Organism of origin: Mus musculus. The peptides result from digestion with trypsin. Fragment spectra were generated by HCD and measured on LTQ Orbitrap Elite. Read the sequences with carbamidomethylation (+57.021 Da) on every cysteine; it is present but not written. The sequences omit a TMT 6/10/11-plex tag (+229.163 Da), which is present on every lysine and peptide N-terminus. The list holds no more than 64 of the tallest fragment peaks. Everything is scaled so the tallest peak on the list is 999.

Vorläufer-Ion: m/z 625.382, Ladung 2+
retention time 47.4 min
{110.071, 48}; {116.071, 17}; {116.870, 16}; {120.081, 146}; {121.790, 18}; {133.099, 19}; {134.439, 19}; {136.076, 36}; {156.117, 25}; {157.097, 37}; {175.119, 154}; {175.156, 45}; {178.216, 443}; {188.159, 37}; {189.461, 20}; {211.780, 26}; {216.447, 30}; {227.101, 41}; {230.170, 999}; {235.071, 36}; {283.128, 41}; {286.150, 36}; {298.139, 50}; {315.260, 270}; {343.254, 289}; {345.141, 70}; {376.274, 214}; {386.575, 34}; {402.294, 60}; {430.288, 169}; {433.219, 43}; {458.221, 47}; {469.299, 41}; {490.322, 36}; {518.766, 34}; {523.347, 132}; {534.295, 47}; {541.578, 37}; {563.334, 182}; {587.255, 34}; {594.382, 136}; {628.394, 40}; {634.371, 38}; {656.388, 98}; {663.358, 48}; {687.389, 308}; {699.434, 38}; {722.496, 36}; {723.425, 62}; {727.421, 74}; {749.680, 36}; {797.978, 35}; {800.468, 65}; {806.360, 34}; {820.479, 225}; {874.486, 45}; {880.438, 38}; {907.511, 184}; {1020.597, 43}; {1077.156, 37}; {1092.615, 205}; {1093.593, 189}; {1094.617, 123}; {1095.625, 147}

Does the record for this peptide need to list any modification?
No modification to report.

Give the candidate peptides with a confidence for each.
ISPEAFK
Estimated confidence: 0.99
Alternatives: none close

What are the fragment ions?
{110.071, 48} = none; {116.071, 17} = none; {116.870, 16} = none; {120.081, 146} = F immonium; {121.790, 18} = none; {133.099, 19} = none; {134.439, 19} = none; {136.076, 36} = none; {156.117, 25} = none; {157.097, 37} = none; {175.119, 154} = none; {175.156, 45} = none; {178.216, 443} = none; {188.159, 37} = none; {189.461, 20} = none; {211.780, 26} = none; {216.447, 30} = none; {227.101, 41} = none; {230.170, 999} = intact tag; {235.071, 36} = none; {283.128, 41} = none; {286.150, 36} = none; {298.139, 50} = internal PEA; {315.260, 270} = a1; {343.254, 289} = b1; {345.141, 70} = none; {376.274, 214} = y1; {386.575, 34} = none; {402.294, 60} = a2; {430.288, 169} = b2; {433.219, 43} = none; {458.221, 47} = none; {469.299, 41} = none; {490.322, 36} = none; {518.766, 34} = none; {523.347, 132} = y2; {534.295, 47} = none; {541.578, 37} = none; {563.334, 182} = none; {587.255, 34} = none; {594.382, 136} = y3; {628.394, 40} = none; {634.371, 38} = none; {656.388, 98} = b4; {663.358, 48} = none; {687.389, 308} = none; {699.434, 38} = none; {722.496, 36} = none; {723.425, 62} = y4; {727.421, 74} = b5; {749.680, 36} = none; {797.978, 35} = none; {800.468, 65} = none; {806.360, 34} = none; {820.479, 225} = y5; {874.486, 45} = b6; {880.438, 38} = none; {907.511, 184} = y6; {1020.597, 43} = none; {1077.156, 37} = none; {1092.615, 205} = none; {1093.593, 189} = none; {1094.617, 123} = none; {1095.625, 147} = none